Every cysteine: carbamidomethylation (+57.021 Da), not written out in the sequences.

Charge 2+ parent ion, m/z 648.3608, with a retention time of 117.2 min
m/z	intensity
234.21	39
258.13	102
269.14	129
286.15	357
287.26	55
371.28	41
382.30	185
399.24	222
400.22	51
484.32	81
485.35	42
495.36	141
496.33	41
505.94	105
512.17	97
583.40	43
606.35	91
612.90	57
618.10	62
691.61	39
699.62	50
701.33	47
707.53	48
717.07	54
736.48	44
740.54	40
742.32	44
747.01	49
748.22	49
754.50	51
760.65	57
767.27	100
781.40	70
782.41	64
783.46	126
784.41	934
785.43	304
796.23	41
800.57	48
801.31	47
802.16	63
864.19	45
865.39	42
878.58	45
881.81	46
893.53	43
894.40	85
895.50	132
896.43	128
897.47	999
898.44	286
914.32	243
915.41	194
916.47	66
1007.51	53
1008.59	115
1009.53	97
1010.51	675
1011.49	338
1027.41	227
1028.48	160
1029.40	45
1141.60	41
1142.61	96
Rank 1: DGIILCELINK(+8.01)
Confidence: near certain, 99%
Error: +1.9 ppm; Source protein: Calponin-3 (CNN3, Q15417); Position in protein: 54-64; Taxon: Homo sapiens; Neutral mass: 1294.707 Da; Order not shown by the fragments: D1-I3, C6-E7
Assigned peaks: {"a3+": 258.13, "y2+": 269.14, "b3+": 286.15, "a4+": 371.28, "y3+": 382.30, "b4+": 399.24, "b4+ 13C": 400.22, "a5+": 484.32, "y4+": 495.36, "y4+ 13C": 496.33, "y8++": 505.94, "b5+": 512.17, "y5-H2O+": 606.35, "y6-NH3+": 767.27, "y6+": 784.41, "y6+ 13C": 785.43, "b7+": 801.31, "y7+": 897.47, "y7+ 13C": 898.44, "b8+": 914.32, "y8+": 1010.51, "y8+ 13C": 1011.49, "b9+": 1027.41, "b9+ 13C": 1028.48, "b10+": 1141.60}

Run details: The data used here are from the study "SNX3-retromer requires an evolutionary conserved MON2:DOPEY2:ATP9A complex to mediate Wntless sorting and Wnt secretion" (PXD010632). Sample origin: Homo sapiens. Sample conditions: strain: RPE-1; material: cell lysate; extract: GFP nanotrap immunoprecipitation; silac channels: GFP (light), GFP-SNX3 (medium), GFP-SNX12 (heavy). Digested with trypsin. Fragmentation: CID; instrument: LTQ Orbitrap Velos. Fragment masses are of low resolution, good to about 0.5 m/z.